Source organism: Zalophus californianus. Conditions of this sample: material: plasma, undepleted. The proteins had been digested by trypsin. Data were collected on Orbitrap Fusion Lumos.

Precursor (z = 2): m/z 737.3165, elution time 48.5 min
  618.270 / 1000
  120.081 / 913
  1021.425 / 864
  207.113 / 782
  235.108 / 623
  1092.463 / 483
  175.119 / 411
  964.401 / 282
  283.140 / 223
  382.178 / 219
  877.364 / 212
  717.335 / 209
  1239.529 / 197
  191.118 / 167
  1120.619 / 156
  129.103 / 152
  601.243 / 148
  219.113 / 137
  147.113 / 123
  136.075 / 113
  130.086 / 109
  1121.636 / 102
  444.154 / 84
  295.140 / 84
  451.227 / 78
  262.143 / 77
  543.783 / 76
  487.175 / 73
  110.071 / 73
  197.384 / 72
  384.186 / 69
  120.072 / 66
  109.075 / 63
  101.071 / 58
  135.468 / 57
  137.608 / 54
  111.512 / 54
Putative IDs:
  SFFAGSC(cam)VPC(cam)ADR, 99%
Modified residues: carbamidomethylation on C7 and carbamidomethylation on C10
Mass error: +0.5 ppm
Matched intensity: 78%
Backbone bonds with an ion: 8 of 12
Protein match: Serotransferrin (LOC113916747, A0A6J2CBT6)
Species: Zalophus californianus
Termini: one end was not made by the enzyme
Fragment matches: 618.270: y5, 120.081: Imm-F, 1021.425: y9, 207.113: a2, 235.108: b2, 1092.463: y10, 175.119: y1, 964.401: y8, 382.178: b3, 877.364: y7, 717.335: y6, 1239.529: y11, 191.118: internal FA-CO, 601.243: y5-NH3, 219.113: internal FA, 444.154: internal PC(cam)AD